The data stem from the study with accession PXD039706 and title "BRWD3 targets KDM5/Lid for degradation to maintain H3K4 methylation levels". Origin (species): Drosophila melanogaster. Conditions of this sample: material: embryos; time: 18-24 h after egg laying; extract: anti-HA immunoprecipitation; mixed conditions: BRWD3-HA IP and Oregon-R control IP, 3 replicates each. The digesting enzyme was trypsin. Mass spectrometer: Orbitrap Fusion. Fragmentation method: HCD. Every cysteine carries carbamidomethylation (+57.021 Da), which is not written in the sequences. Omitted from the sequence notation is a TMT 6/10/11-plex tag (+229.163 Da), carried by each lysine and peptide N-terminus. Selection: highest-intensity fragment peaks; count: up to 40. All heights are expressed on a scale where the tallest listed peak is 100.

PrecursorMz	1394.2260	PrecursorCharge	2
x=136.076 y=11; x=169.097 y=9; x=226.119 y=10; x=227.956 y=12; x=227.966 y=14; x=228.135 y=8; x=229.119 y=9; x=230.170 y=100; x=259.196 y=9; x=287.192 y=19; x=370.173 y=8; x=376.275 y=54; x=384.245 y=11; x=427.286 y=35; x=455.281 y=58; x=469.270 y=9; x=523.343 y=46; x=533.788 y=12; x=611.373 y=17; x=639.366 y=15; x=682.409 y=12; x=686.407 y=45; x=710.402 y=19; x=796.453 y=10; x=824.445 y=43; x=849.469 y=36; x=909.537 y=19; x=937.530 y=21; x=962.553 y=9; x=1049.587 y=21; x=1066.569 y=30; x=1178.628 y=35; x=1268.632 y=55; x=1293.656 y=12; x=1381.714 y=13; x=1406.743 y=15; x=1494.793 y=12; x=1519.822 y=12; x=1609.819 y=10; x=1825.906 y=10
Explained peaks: 376.275: y1 +K, 523.343: y2 +F, 686.407: y3 +Y, 849.469: y4 +Y, 962.553: y5 +L, 1049.587: y6 +S, 1178.628: y7 +E, 1293.656: y8 +D, 1406.743: y9 +I, 1519.822: y10 +I, 287.192: b1 +G, 384.245: b2 +P, 455.281: b3 +A, 639.366: b5 +PS, 710.402: b6 +A, 824.445: b7 +N, 937.530: b8 +I, 1066.569: b9 +E, 1268.632: b11 +SD, 1381.714: b12 +I, 1494.793: b13 +I, 1609.819: b14 +D, 1825.906: b16 +ES, 259.196: a1, 427.286: a3, 611.373: a5, 682.409: a6, 796.453: a7, 909.537: a8, 169.097: int PA, 228.135: int NI, 229.119: int DI, 370.173: int PSAN, 136.076: imm. Y, 230.170: tag ion
Candidate peptides: {"GPAPSANIESDIIDESLYYFK": "99%"}
PTMs: only the fixed ones | Share of listed intensity explained: 94% | Bonds covered: 18 of 20 | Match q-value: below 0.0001 | Residues whose order the peaks leave open: P4-S5, S10-D11